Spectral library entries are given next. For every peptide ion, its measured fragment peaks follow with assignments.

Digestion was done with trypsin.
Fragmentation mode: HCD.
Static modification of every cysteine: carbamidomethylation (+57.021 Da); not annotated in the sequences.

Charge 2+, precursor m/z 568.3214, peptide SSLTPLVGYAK
747.438, 100 y7
270.144, 42 b3-H2O
848.486, 30 y8
438.233, 30 y4
537.302, 27 y5
215.139, 17 internal LT
374.223, 17 y7++
389.203, 16 b4
211.143, 14 internal PL
175.071, 13 b2
218.150, 11 y2
147.076, 11 a2
288.155, 11 b3
159.112, 11
650.390, 10 y6
183.149, 10 internal PL-CO
530.298, 10 internal PLVGY
371.193, 9 b4-H2O
502.301, 9
961.566, 8 y9
187.144, 7 internal LT-CO
147.112, 7 y1
310.212, 7 internal PLV
601.333, 7 internal PLVGYA
381.213, 6 y3
284.159, 5 internal SLT-H2O
302.170, 3 internal SLT
197.128, 3 internal LT-H2O
573.343, 3
559.317, 3 precursor-H2O++
201.122, 2 y2-NH3
173.128, 2
157.060, 2 b2-H2O
858.471, 2
729.437, 2
775.405, 2
320.160, 2 internal VGY
367.235, 2 internal PLVG
363.202, 2 y3-H2O
747.299, 2
353.181, 2
169.134, 2
804.461, 2
972.795, 2
200.139, 2 y2-H2O
242.150, 2
343.195, 2
730.424, 2
171.112, 2
391.199, 2 internal VGYA
425.249, 2
438.289, 2
403.443, 2
747.332, 1
362.969, 1
503.312, 1
240.099, 1
368.233, 1
459.194, 1
312.193, 1 internal LTP
152.106, 1
321.625, 1
415.740, 1 y8-H2O++
281.930, 1
Match probability: 99%

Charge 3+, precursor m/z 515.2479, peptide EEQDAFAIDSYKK
640.330, 100 y5
688.399, 74
824.451, 74 y7
753.414, 63 y6
787.469, 56
442.764, 55
525.303, 45 y4
241.082, 45 b2-H2O
213.087, 30
195.077, 28
484.167, 25 b4-H2O
275.208, 24 y2
245.128, 22
191.118, 21 internal AF-CO
169.134, 21
445.173, 20
486.765, 19
217.133, 19
157.134, 18 internal AI-CO
219.113, 18 internal AF
147.113, 18 y1
231.098, 18 a2
369.139, 17 b3-H2O
971.522, 17 y8
634.812, 16 y11-NH3++
292.164, 16 internal YK
235.108, 16
167.082, 15
240.097, 14 internal EQ-H2O
555.206, 13 b5-H2O
244.093, 13 internal QD
449.130, 13
486.265, 13 y8++
315.130, 13 internal QDA
884.524, 13
334.140, 12 internal DAF
412.728, 12 y7++
332.194, 12
431.262, 11
438.273, 10 y3
197.128, 10
159.076, 10 internal DA-CO
634.324, 10 y11-H2O++
417.179, 9
405.176, 9 internal DAFA
579.798, 9 y10++ 13C
467.145, 9
466.157, 9
185.128, 8 internal AI
530.333, 8
204.134, 8
187.071, 8 internal DA
631.378, 8
622.322, 8 y5-H2O
315.167, 8
348.120, 8
355.126, 7
261.156, 7
258.108, 7 internal EQ
570.284, 7 y10-H2O++
573.217, 7 b5
579.298, 7 y10++
351.130, 7
377.713, 6
Match probability: 98%